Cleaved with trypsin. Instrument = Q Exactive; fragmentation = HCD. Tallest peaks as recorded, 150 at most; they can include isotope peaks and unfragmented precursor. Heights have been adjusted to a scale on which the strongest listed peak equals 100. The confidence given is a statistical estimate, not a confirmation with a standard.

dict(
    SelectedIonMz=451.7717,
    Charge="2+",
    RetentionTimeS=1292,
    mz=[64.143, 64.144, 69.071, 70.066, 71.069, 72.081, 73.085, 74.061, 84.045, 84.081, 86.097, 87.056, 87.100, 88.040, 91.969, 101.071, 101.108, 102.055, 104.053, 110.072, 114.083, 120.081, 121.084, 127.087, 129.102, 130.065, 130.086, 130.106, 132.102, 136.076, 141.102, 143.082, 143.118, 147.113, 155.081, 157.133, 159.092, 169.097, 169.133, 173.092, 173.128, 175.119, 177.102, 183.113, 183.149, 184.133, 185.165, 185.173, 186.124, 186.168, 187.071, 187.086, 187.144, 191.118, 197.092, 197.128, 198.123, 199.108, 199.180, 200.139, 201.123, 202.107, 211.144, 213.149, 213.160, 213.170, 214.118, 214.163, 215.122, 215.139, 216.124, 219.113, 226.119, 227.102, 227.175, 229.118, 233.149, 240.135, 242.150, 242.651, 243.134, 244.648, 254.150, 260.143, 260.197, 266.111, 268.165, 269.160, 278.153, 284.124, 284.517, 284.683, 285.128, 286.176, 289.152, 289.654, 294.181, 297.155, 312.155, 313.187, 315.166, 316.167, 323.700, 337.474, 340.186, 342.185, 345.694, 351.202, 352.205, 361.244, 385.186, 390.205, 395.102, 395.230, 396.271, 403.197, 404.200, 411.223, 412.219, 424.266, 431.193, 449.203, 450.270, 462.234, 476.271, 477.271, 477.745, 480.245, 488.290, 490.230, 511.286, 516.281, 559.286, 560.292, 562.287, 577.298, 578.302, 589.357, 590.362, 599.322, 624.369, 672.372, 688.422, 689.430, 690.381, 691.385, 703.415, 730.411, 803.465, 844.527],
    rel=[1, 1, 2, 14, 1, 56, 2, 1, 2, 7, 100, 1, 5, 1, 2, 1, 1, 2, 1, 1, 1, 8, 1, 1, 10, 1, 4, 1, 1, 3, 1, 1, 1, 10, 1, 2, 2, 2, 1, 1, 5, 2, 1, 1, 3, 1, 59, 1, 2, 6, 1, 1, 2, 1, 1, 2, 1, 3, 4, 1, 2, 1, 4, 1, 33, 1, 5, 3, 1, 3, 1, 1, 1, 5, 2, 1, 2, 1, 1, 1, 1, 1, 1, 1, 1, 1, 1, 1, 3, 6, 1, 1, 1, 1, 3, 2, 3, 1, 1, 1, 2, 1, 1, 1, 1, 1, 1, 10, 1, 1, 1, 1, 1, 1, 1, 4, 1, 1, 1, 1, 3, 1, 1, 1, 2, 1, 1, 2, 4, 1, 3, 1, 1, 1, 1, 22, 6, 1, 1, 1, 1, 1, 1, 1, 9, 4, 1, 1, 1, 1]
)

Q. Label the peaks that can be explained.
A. 147.113 is y1 +K, 294.181 is y2 +F, 351.202 is y3 +G, 480.245 is y4 +E, 577.298 is y5 +P, 289.152 is y5++, 690.381 is y6 +I, 345.694 is y6++, 803.465 is y7 +I, 213.160 is b2 +VI, 129.102 is y1-H2O, 130.086 is y1-NH3, 462.234 is y4-H2O, 559.286 is y5-H2O, 672.372 is y6-H2O, 185.165 is a2, 183.149 is int(IP-CO), 187.071 is int(EG), 199.108 is int(PE-CO), 199.180 is int(II-CO), 211.144 is int(IP), 227.102 is int(PE), 227.175 is int(II), 266.111 is int(PEG-H2O), 284.124 is int(PEG), 340.186 is int(IPE), 431.193 is int(PEGF), 70.066 is immonium P, 72.081 is immonium V, 84.045 is immonium E-H2O, 84.081 is immonium K-NH3, 86.097 is immonium L/I, 101.108 is immonium K, 102.055 is immonium E, 120.081 is immonium F, 71.069 is immonium P 13C, 73.085 is immonium V 13C, 87.100 is immonium L/I 13C, 121.084 is immonium F 13C, 130.106 is y1-H2O 13C, 186.168 is a2 13C, 214.163 is b2 13C, 285.128 is int(PEG) 13C, 289.654 is y5++ 13C, 352.205 is y3 13C, 560.292 is y5-H2O 13C, 578.302 is y5 13C, 691.385 is y6 13C

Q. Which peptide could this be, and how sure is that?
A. VIIPEGFK 0.99

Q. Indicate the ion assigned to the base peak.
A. Peak at m/z 86.097, assigned immonium L/I: the immonium ion of leucine or isoleucine.

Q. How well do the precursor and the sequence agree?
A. Expected m/z 451.7709; deviation +1.7 ppm.